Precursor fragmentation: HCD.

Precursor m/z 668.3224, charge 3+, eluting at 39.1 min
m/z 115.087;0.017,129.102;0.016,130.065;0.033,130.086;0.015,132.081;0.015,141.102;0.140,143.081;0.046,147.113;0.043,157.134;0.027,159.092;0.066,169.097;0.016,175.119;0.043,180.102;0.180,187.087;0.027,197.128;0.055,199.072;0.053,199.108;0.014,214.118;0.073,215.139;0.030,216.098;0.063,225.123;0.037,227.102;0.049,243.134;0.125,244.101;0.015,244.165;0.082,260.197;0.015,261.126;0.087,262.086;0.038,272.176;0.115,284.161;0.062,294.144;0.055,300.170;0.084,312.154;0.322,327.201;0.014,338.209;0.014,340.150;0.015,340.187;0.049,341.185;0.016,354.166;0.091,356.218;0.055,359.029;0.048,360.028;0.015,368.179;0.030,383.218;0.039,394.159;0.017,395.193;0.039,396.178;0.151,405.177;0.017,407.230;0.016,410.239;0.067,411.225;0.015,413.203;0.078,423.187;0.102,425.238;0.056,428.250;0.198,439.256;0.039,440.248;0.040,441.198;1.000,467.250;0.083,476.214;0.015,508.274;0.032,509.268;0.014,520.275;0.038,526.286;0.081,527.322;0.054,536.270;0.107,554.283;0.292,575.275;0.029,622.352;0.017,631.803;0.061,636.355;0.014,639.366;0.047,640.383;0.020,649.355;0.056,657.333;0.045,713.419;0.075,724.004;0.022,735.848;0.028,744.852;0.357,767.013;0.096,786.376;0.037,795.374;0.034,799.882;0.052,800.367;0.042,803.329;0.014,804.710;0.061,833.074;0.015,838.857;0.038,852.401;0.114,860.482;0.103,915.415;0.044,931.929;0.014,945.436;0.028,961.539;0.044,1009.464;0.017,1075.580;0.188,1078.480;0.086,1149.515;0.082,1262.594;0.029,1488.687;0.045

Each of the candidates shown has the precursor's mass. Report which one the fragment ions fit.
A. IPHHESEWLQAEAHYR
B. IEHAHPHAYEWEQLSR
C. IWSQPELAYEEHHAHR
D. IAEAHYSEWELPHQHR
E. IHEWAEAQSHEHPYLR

Pick C, IWSQPELAYEEHHAHR.

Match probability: 0.99
Annotated peaks: imm. W (159.09), y1 (175.12), a2 (272.18), b2 (300.17), PEL internal (340.19), y3 (383.22), PELA internal (411.23), y4 (520.28), y10++ (631.80), y5 (657.33), y12-H2O++ (735.85), y12++ (744.85), y6 (786.38), y13-H2O++ (799.88), y13-NH3++ (800.37), y14++ (852.40), y7 (915.42), y15++ (945.44), y8 (1078.48), y9 (1149.52), y10 (1262.59), y12 (1488.69)